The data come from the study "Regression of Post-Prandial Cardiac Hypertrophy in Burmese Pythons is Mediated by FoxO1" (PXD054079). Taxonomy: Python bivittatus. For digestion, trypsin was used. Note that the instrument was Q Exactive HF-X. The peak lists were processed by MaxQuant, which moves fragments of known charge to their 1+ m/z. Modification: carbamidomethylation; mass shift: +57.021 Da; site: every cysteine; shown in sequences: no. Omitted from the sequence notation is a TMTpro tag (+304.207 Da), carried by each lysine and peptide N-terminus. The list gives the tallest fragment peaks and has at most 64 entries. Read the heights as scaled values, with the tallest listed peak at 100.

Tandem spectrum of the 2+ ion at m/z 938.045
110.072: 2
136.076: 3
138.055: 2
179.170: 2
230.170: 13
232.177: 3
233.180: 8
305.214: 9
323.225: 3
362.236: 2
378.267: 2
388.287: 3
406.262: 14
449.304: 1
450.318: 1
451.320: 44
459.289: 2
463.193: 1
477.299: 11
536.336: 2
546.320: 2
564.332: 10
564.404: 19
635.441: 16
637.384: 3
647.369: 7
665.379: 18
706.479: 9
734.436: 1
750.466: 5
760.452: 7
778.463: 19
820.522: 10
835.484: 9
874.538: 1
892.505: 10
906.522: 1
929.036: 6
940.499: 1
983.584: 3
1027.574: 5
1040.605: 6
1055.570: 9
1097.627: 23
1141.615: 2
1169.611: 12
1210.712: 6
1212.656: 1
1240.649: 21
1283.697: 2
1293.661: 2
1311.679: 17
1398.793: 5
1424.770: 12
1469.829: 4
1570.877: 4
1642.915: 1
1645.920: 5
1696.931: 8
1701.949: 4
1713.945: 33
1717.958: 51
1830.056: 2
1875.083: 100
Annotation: imm. Y 136.076; tag ion 305.214; a1 378.267; b1 406.262; a2 449.304; y1 451.320; b2-H2O 459.289; b2 477.299; a3 536.336; b3-H2O 546.320; b3 564.332; y2 564.404; y3 635.441; a4 637.384; b4-H2O 647.369; b4 665.379; y4 706.479; a5 750.466; b5-H2O 760.452; b5 778.463; y5 820.522; b6 835.484; b7 892.505; precursor-H2O++ 929.036; y6 983.584; a8 1027.574; y7 1040.605; b8 1055.570; y8 1097.627; a9 1141.615; b9 1169.611; y9 1210.712; a10 1212.656; b10 1240.649; a11 1283.697; b11 1311.679; y11 1398.793; b12 1424.770; y12 1469.829; precursor 1875.083
Likeliest peptide: TASTIGGYNAAIK
Certainty: confident, 99%
Molecular formula: C71[13C]14H141N17[15N]4O25
Intensity explained: 75%
Bonds covered: 12 of 12
From protein: Rab3 GTPase-activating protein non-catalytic subunit (RAB3GAP2, A0A9F5IRE1)
Species: Python bivittatus
Neutral mass: 1874.075 Da
Residues whose order the peaks leave open: none